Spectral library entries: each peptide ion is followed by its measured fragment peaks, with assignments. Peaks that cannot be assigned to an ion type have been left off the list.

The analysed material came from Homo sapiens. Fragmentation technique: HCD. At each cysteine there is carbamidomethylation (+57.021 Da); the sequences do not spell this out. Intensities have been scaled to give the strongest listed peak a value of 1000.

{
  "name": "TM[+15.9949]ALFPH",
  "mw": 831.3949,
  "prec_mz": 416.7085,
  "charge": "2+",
  "peaks": [[110.07, 152, "immonium H"], [120.08, 58, "immonium F"], [156.08, 504, "y1"], [185.09, 188, "b2-CH4SO"], [185.13, 16, "internal-AL"], [191.09, 16, "internal-M[+15.9949]A-CO"], [217.13, 12, "internal-FP-CO"], [219.08, 13, "internal-M[+15.9949]A"], [231.08, 44, "b2-H2O"], [235.12, 337, "y2-H2O"], [245.13, 13, "internal-FP"], [249.09, 193, "b2"], [253.13, 1000, "y2"], [256.13, 43, "b3-CH4SO"], [302.12, 17, "b3-H2O"], [320.13, 134, "b3"], [332.16, 20, "internal-M[+15.9949]AL"], [332.20, 14, "internal-ALF"], [334.19, 112, "y6-CH4SO(2+)"], [366.18, 34, "y6(2+)"], [384.71, 104, "prec-CH4SO(2+)"], [400.20, 187, "y3"], [405.22, 14, "a4"], [433.22, 20, "b4"], [513.29, 83, "y4"], [516.28, 26, "b5-CH4SO"], [562.27, 12, "b5-H2O"], [580.28, 13, "b5"], [584.32, 285, "y5"], [731.36, 34, "y6"]]
}
Probability: 0.99